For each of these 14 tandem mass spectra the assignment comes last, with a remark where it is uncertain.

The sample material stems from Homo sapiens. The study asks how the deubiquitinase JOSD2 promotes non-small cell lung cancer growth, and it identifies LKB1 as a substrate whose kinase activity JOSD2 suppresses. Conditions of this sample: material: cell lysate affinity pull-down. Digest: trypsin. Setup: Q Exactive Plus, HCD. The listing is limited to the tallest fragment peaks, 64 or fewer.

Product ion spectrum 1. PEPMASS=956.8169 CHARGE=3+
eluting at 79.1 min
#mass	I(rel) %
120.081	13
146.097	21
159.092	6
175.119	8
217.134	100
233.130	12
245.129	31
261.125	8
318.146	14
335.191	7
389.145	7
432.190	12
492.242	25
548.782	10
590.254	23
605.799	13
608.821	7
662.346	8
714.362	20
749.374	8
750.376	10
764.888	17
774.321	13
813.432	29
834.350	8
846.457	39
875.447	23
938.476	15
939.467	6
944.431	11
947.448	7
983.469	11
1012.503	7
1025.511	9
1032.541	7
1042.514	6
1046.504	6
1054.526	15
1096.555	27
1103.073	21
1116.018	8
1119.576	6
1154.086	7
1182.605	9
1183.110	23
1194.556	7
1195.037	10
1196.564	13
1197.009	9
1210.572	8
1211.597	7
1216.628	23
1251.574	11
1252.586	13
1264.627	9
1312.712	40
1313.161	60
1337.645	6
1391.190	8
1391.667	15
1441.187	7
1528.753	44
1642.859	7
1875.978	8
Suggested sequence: (+26.02)-AFPYGNVAFPHLPGSAPSWPSLVDTSK
Estimated probability: 35%
Peaks accounted for:
- Imm-F, 120.081
- y3-H2O^2+, 159.092
- a2, 217.134
- b2, 245.129
- internal PYG, 318.146
- y3, 335.191
- internal PYGN, 432.190
- b11-NH3^2+, 605.799
- y11^2+, 608.821
- y15^2+, 764.888
- y8, 846.457
- b17^2+, 875.447
- y18^2+, 938.476
- y9, 1032.541
- y10, 1119.576
- y22^2+, 1154.086
- y23^2+, 1182.605
- y23^2+ 13C, 1183.110
- b11-NH3, 1210.572
- y11, 1216.628
- y15, 1528.753
- y18, 1875.978

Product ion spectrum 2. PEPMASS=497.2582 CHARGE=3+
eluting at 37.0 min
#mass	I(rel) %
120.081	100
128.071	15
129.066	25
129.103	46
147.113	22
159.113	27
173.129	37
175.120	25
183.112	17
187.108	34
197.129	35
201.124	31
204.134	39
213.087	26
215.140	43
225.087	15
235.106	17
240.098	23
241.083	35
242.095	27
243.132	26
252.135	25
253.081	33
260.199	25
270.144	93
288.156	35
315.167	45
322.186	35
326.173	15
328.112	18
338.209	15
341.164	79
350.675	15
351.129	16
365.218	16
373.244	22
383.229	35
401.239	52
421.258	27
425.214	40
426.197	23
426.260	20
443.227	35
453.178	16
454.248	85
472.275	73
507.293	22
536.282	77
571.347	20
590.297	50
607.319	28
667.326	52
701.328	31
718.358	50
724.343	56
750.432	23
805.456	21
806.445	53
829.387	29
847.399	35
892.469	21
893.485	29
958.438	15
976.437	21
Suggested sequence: ISSLLEEQFQQ(-17.03)GK
Estimated probability: 50%
Alternative assignments: ISSLLEEQFQ(-17.03)QGK [20%]
Peaks accounted for (first sequence):
- Imm-F, 120.081
- y1-H2O, 129.103
- y1, 147.113
- a2, 173.129
- b2-H2O, 183.112
- y2-NH3, 187.108
- b2, 201.124
- y2, 204.134
- b3-H2O, 270.144
- b3, 288.156
- y3, 315.167
- a4, 373.244
- b4-H2O, 383.229
- b4, 401.239
- y4-H2O, 425.214
- y4-NH3, 426.197
- y4, 443.227
- y5, 590.297
- y6-NH3, 701.328
- y6, 718.358
- y7-H2O, 829.387
- y7, 847.399
- y8-H2O, 958.438
- y8, 976.437

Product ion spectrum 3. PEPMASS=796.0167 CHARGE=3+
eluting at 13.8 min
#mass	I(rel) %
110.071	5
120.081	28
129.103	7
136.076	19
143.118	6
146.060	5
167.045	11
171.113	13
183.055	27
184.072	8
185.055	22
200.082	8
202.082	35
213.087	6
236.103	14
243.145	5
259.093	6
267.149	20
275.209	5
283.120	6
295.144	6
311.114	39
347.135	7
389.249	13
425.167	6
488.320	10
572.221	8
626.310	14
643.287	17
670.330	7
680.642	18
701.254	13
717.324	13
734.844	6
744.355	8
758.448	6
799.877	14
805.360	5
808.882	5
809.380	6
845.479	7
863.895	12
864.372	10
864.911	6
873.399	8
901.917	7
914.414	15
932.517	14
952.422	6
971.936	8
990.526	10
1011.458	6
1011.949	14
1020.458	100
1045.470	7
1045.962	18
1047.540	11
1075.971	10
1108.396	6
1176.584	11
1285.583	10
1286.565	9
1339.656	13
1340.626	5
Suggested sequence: FFSEQ(+0.98)VSHHPPISAC(+57.02)HC(+57.02)ESK isolated at M+1
Estimated probability: 30%
Alternative assignments: FFSEQVSHHPPISAC(+57.02)HC(+57.02)ESK isolated at M+2 [10%]
Peaks accounted for (first sequence):
- Imm-H, 110.071
- Imm-F, 120.081
- y1-H2O, 129.103
- a2, 267.149
- b2, 295.144
- y11^2+, 643.287
- y15^2+, 873.399
- b17^2+, 1011.949
- y18^2+, 1045.962
- y11, 1285.583

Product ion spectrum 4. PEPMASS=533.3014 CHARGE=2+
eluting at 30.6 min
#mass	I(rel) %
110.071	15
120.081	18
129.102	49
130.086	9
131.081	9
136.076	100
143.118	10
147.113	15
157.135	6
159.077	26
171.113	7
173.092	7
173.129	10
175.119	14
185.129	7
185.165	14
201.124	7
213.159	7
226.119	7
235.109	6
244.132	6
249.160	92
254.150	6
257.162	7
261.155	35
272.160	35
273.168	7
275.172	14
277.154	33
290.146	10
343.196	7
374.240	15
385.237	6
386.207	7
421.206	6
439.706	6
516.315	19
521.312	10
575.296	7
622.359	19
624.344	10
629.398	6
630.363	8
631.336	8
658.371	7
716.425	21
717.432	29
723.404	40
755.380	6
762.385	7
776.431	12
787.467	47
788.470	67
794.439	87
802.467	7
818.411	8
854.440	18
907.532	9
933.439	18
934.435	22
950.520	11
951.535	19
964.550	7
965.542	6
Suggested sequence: TGIATTFINK
Estimated probability: 99%
Peaks accounted for:
- Imm-F, 120.081
- y1-H2O, 129.102
- y1-NH3, 130.086
- a2, 131.081
- y1, 147.113
- b2, 159.077
- y2-NH3, 244.132
- b3-H2O, 254.150
- y2, 261.155
- b3, 272.160
- b4, 343.196
- y3, 374.240
- internal ATTF, 421.206
- y4, 521.312
- y5, 622.359
- y6, 723.404
- y7-H2O, 776.431
- y7, 794.439
- y8, 907.532
- y9, 964.550

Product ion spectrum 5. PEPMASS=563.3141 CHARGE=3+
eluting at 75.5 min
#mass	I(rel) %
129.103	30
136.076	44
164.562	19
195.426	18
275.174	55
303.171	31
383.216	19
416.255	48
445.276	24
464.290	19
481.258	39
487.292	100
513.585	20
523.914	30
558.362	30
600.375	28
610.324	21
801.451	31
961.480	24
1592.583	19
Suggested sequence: (+26.02)-IYLAIESANELAVQK
Estimated probability: 90%
Peaks accounted for:
- y1-H2O, 129.103
- Imm-Y, 136.076
- y2, 275.174
- b2, 303.171
- b3, 416.255
- y4, 445.276
- b4, 487.292
- y5, 558.362
- b5, 600.375
- y7, 801.451

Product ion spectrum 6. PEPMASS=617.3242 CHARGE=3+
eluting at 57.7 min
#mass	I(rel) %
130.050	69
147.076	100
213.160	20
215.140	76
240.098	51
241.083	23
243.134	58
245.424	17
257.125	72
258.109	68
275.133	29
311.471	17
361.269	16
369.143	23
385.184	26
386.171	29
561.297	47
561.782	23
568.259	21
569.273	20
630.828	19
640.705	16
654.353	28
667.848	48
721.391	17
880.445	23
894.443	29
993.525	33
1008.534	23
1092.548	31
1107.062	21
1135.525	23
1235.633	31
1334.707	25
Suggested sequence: LELC(+57.02)AVHALNNVLQQQ
Estimated probability: 90%
Peaks accounted for:
- y1-NH3, 130.050
- y1, 147.076
- internal VL, 213.160
- a2, 215.140
- b2, 243.134
- y2-H2O, 257.125
- y2-NH3, 258.109
- y2, 275.133
- y3-H2O, 385.184
- y3-NH3, 386.171
- b10^2+, 561.297
- b5-H2O, 569.273
- b12^2+, 667.848
- b8, 894.443
- b11, 1235.633
- b12, 1334.707

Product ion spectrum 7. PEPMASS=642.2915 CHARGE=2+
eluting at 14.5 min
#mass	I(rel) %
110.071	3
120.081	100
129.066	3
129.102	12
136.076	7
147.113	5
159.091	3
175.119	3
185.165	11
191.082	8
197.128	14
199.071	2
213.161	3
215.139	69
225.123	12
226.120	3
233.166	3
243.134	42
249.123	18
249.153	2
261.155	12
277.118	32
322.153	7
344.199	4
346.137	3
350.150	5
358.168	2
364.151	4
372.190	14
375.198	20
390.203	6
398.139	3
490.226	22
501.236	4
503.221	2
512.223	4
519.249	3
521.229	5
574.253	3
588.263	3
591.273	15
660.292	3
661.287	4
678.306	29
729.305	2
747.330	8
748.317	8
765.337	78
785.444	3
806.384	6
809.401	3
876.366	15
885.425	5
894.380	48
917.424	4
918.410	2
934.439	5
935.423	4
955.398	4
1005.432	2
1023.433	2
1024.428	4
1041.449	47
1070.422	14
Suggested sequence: ELFESSTN(+0.98)NNK
Estimated probability: 98%
Peaks accounted for:
- Imm-F, 120.081
- y1-H2O, 129.102
- y1, 147.113
- a2, 215.139
- b2-H2O, 225.123
- b2, 243.134
- internal FE-CO, 249.123
- y2, 261.155
- internal FE, 277.118
- internal FES-H2O, 346.137
- y3-NH3, 358.168
- internal FES, 364.151
- b3-H2O, 372.190
- y3, 375.198
- b3, 390.203
- y4, 490.226
- b4-H2O, 501.236
- y9-H2O^2+, 512.223
- b4, 519.249
- y9^2+, 521.229
- b5-H2O, 588.263
- y5, 591.273
- y6-H2O, 660.292
- y6, 678.306
- y7-H2O, 747.330
- y7-NH3, 748.317
- y7, 765.337
- y8-H2O, 876.366
- y8, 894.380
- b9, 1023.433
- y9-NH3, 1024.428
- y9, 1041.449

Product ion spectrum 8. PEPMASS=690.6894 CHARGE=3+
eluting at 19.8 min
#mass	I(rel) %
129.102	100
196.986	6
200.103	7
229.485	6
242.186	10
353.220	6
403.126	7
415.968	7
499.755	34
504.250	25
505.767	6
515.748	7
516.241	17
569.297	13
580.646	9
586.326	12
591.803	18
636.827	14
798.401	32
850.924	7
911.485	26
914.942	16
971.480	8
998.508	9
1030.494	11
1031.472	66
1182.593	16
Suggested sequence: KLETNPDIKPSN(+0.98)VEPMEK
Estimated probability: 80%
Peaks accounted for:
- y1-H2O, 129.102
- b2, 242.186
- b3-H2O, 353.220
- y4, 504.250
- y9^2+, 516.241
- b5-NH3, 569.297
- b5, 586.326
- y11^2+, 636.827
- b7, 798.401
- b8, 911.485
- y16^2+, 914.942
- y17^2+, 971.480
- y9, 1031.472

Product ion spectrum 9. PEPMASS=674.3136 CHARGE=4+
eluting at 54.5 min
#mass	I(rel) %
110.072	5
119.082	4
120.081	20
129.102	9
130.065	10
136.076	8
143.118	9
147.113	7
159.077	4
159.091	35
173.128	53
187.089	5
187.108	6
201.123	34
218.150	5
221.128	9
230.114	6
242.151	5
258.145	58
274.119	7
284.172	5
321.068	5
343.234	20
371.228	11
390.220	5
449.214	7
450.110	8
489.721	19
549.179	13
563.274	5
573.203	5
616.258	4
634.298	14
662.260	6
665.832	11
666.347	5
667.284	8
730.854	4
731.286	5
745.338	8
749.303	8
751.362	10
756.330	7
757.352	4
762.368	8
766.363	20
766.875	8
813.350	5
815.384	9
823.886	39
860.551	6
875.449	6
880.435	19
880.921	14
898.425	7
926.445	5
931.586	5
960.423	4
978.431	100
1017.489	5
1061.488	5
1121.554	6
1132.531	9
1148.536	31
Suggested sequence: not identified

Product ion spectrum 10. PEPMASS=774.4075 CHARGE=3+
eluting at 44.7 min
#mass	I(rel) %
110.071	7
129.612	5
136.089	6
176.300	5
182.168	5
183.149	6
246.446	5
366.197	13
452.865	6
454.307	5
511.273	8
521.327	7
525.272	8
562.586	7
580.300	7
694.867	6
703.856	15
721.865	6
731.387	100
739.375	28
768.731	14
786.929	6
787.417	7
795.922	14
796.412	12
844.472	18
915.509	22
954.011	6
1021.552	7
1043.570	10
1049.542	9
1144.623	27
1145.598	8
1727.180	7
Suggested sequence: (+26.02)-HGYEKPTPIQTQAIPAIMSGR
Estimated probability: 25%
Peaks accounted for:
- Imm-H, 110.071
- a1, 136.089
- y7^2+, 366.197
- b9^2+, 525.272
- b10-H2O^2+, 580.300
- b12^2+, 703.856
- y7, 731.387
- b13^2+, 739.375
- p-NH3^3+, 768.731
- b14^2+, 795.922
- y8, 844.472
- y9, 915.509
- a9, 1021.552
- y10, 1043.570
- b9, 1049.542
- y11, 1144.623

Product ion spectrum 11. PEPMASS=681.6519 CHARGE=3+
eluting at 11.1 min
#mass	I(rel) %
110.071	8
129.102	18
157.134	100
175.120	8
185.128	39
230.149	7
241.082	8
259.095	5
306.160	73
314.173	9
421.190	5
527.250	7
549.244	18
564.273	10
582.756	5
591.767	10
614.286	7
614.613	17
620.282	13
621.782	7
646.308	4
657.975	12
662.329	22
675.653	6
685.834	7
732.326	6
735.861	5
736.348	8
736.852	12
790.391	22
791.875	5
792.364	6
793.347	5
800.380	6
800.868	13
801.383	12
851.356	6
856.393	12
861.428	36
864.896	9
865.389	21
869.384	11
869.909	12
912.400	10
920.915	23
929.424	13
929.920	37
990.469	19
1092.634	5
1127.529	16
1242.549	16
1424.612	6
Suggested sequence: ALEEETKN(+0.98)HEAQIQDMR
Estimated probability: 99%
Peaks accounted for:
- Imm-H, 110.071
- a2, 157.134
- y1, 175.120
- b2, 185.128
- internal TK, 230.149
- internal EE-H2O, 241.082
- internal EE, 259.095
- y2, 306.160
- b3, 314.173
- y3, 421.190
- b9^2+, 527.250
- y4, 549.244
- y9^2+, 564.273
- b10-H2O^2+, 582.756
- b10^2+, 591.767
- y15^3+, 620.282
- y10^2+, 621.782
- y16^3+, 657.975
- y5, 662.329
- p-H2O^3+, 675.653
- y11^2+, 685.834
- y12^2+, 736.348
- y12^2+ 13C, 736.852
- y6, 790.391
- y13-H2O^2+, 791.875
- y13-NH3^2+, 792.364
- y13^2+, 800.868
- y14-H2O^2+, 856.393
- y7, 861.428
- y14^2+, 865.389
- b15^2+, 869.384
- y15-H2O^2+, 920.915
- y15^2+, 929.920
- y8, 990.469
- y9, 1127.529
- y10, 1242.549

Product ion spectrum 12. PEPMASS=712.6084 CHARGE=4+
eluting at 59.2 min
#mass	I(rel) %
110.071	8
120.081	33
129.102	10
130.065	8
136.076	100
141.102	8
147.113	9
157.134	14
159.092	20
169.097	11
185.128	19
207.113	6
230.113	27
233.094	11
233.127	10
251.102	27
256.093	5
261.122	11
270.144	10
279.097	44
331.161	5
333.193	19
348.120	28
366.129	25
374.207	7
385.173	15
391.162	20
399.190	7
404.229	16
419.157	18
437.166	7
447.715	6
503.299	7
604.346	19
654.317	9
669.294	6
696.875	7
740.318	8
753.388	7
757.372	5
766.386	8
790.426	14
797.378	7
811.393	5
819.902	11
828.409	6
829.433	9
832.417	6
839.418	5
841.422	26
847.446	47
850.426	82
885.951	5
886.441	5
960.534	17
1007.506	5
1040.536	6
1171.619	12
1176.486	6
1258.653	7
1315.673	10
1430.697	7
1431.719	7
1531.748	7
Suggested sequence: IAFPYLYNNLPHHVHLTWYHTPN
Estimated probability: 40%
Peaks accounted for:
- Imm-H, 110.071
- Imm-F, 120.081
- Imm-Y, 136.076
- a2, 157.134
- Imm-W, 159.092
- b2, 185.128
- y2, 230.113
- y3, 331.161
- internal PYL, 374.207
- y13-NH3^2+, 811.393
- y13^2+, 819.902
- y20^3+, 839.418

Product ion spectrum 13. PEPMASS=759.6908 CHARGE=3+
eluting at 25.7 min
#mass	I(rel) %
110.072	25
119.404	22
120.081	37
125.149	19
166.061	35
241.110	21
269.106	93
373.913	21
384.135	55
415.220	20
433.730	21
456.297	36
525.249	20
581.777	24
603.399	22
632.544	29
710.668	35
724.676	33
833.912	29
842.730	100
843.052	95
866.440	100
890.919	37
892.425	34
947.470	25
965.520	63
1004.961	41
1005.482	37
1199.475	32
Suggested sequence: MHDLNTDQEN(+0.98)LVGTHDAPIR
Estimated probability: 70%
Alternative assignments: MHDLNTDQ(+0.98)ENLVGTHDAPIR [15%]; MHDLN(+0.98)TDQENLVGTHDAPIR [5%]
Peaks accounted for (first sequence):
- Imm-H, 110.072
- a2, 241.110
- b2, 269.106
- b3, 384.135
- y8^2+, 433.730
- y4, 456.297
- y15^2+, 833.912
- y8, 866.440
- y16^2+, 890.919
- y17^2+, 947.470
- y9, 965.520
- b10, 1199.475

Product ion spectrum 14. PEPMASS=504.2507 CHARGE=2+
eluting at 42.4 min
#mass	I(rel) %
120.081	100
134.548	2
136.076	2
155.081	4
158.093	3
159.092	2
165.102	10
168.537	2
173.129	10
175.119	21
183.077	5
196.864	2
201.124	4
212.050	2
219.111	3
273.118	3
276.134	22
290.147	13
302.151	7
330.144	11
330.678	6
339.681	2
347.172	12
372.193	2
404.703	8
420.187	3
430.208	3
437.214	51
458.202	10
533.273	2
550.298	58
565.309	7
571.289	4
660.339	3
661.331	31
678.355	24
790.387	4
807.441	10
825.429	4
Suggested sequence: (-18.01)-EAFQLFDR
Estimated probability: 75%
Peaks accounted for:
- Imm-F, 120.081
- a2, 155.081
- y1-NH3, 158.093
- y1, 175.119
- b2, 183.077
- internal AF, 219.111
- y2-NH3, 273.118
- internal FQ, 276.134
- y2, 290.147
- a3, 302.151
- b3, 330.144
- y5-H2O^2+, 330.678
- y5^2+, 339.681
- internal AFQ, 347.172
- y6-NH3^2+, 404.703
- y3-NH3, 420.187
- a4, 430.208
- y3, 437.214
- b4, 458.202
- y4-NH3, 533.273
- y4, 550.298
- b5, 571.289
- y5-H2O, 660.339
- y5-NH3, 661.331
- y5, 678.355
- y6, 825.429